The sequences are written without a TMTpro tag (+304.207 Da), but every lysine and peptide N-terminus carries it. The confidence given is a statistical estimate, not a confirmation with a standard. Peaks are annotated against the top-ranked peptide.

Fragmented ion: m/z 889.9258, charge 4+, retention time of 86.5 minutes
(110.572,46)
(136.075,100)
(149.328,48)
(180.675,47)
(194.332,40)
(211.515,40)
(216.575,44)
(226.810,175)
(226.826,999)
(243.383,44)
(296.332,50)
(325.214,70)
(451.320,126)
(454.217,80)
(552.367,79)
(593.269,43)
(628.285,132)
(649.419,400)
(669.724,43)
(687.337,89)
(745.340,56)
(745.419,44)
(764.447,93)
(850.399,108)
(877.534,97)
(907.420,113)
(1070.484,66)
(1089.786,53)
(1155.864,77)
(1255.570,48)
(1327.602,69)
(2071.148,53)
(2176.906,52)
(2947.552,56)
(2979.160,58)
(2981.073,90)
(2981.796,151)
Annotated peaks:
451.320,y1
552.367,y2
649.419,y3
325.214,y3++
764.447,y4
877.534,y5
687.337,b5
850.399,b6
907.420,b7
1070.484,b8
1255.570,b10
136.075,imm. Y
Leading candidate: GGD(-h2o)GNYGYNAATEEYGNMIDMGILDPTK (confidence 35%)

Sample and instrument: Protease for the digest: trypsin. The instrument was Orbitrap Fusion Lumos.